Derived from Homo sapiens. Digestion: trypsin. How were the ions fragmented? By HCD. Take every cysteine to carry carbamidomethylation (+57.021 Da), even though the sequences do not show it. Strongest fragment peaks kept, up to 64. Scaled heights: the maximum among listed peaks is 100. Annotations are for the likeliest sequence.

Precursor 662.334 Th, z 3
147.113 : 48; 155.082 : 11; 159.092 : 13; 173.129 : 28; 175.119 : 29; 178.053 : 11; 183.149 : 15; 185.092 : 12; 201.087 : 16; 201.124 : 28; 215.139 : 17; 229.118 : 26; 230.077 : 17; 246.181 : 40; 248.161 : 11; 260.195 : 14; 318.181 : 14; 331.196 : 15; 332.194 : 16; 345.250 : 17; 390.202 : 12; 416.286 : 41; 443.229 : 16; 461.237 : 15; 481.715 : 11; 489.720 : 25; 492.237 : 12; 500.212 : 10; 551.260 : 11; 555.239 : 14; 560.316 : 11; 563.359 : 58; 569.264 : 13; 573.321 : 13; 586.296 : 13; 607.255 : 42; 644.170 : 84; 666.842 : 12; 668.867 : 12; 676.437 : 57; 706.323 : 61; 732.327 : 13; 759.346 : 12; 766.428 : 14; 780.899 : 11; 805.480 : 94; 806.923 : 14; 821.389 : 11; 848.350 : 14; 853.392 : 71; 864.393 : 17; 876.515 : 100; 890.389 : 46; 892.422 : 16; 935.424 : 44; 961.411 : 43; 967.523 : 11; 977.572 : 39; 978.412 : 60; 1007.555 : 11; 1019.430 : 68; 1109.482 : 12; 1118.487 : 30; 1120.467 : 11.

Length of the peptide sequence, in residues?
Residue count: 16.

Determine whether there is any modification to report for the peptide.
The answer is yes: carbamylation on the N-terminus.

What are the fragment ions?
y1 (147.113) | y2 (246.181) | y3 (345.250) | y3^2 (173.129) | y4 (416.286) | y5 (563.359) | y6 (676.437) | y7 (805.480) | y8 (876.515) | y9 (1007.555) | b4 (586.296) | b6 (864.393) | b7 (978.412) | b7^2 (489.720) | b8 (1109.482) | b8^2 (555.239) | b4-17 (569.264) | b5-17 (732.327) | b7-17 (961.411) | internal AE (201.087) | internal DN (230.077) | internal FAV (318.181) | internal ELF (390.202) | internal AELF (461.237)

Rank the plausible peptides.
[Carbamyl]-EREKYDNMAELFAVVK (prob. 0.98)

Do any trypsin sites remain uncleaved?
Yes, 2: after R2 and K4.